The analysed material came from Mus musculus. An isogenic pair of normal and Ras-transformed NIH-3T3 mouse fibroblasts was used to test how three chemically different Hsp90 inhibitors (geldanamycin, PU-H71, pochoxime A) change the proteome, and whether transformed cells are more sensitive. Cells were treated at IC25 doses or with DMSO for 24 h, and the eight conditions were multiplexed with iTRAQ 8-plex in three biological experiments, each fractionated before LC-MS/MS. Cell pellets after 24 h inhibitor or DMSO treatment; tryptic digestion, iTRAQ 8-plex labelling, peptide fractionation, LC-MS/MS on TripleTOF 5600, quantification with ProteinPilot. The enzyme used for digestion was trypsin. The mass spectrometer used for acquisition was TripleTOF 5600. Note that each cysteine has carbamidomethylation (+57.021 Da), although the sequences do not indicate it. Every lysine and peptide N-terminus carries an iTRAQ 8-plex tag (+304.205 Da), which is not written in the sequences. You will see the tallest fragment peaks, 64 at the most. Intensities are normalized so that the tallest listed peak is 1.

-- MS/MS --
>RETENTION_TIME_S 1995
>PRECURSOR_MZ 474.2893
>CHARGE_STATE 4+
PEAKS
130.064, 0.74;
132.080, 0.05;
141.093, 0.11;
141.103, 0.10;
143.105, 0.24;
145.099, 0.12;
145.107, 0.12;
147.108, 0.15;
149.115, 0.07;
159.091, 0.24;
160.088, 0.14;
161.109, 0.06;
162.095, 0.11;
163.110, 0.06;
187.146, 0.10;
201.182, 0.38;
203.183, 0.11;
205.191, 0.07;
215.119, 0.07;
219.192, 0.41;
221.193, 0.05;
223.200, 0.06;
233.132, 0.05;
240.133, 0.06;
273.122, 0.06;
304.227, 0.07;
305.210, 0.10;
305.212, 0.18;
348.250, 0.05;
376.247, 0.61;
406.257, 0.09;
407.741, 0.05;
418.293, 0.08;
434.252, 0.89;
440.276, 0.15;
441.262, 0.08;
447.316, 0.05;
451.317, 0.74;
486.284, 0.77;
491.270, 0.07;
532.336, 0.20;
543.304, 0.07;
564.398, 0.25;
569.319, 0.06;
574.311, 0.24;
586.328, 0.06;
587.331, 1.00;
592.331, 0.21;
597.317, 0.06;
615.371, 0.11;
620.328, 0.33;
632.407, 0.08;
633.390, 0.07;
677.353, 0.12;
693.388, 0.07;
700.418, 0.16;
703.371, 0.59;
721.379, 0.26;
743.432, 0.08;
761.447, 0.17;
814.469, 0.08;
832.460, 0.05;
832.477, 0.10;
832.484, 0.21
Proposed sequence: AVGTQALSGAGLLK
Confidence: 0.99
Precursor error: -12.0 ppm | Protein match: Sorting nexin-1 (Snx1, Q9WV80) | Protein's organism: Mus musculus
Ion assignments: 451.317 y1 | 564.398 y2 | 376.247 b1 | 532.336 b3 | 633.390 b4 | 761.447 b5 | 832.484 b6 | 615.371 b4-H2O | 743.432 b5-H2O | 814.469 b6-H2O | 348.250 a1 | 447.316 a2 | 305.212 tag ion